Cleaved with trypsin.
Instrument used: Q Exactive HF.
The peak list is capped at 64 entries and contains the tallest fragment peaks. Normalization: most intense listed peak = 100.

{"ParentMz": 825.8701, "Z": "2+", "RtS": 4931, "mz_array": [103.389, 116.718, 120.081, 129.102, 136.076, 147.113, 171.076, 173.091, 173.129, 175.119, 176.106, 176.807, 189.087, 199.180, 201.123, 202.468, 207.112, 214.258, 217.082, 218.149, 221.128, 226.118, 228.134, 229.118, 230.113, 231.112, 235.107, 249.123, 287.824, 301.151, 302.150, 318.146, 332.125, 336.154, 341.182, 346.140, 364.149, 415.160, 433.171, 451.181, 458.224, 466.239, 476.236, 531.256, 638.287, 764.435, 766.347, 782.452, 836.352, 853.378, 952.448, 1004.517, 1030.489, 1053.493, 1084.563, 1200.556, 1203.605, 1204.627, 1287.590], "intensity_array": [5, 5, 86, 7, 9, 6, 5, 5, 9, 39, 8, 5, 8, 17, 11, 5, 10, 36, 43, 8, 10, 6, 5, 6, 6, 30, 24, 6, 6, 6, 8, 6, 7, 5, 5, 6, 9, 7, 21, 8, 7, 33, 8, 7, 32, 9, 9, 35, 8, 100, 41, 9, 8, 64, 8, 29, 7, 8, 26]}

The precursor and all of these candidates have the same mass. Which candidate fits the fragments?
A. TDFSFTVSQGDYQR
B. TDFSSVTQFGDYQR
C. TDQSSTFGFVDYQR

Answer: A
Ion matches (b and y): 12 for A, 8 for B and 3 for C.

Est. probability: 0.99
Fragment matches:
120.081	immonium F
136.076	immonium Y
173.129	internal TV-CO
175.119	y1
189.087	a2
201.123	internal TV
207.112	internal FS-CO
217.082	b2
221.128	internal FT-CO
231.112	internal FT-H2O
235.107	internal FS
249.123	internal FT
336.154	a3
346.140	b3-H2O
364.149	b3
433.171	b4-H2O
451.181	b4
466.239	y3
638.287	y5
766.347	y6
836.352	y7-NH3
853.378	y7
952.448	y8
1053.493	y9
1200.556	y10
1287.590	y11